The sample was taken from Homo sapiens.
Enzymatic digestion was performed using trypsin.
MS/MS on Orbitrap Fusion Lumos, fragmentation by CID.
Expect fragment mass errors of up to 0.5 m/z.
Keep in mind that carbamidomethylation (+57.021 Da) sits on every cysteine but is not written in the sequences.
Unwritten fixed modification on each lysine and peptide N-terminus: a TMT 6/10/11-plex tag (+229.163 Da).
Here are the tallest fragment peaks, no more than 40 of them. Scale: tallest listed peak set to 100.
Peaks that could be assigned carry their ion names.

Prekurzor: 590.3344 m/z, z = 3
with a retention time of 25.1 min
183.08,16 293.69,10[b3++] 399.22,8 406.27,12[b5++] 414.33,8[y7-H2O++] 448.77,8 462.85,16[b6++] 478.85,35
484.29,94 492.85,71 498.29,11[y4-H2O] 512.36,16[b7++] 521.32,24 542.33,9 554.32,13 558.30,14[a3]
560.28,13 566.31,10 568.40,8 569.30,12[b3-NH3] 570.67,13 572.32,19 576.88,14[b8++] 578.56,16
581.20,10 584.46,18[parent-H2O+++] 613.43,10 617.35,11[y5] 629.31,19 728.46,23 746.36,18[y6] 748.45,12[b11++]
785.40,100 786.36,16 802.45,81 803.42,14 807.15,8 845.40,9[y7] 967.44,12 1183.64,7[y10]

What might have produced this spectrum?
RAEPQLVETQNVR
Est. probability: 99%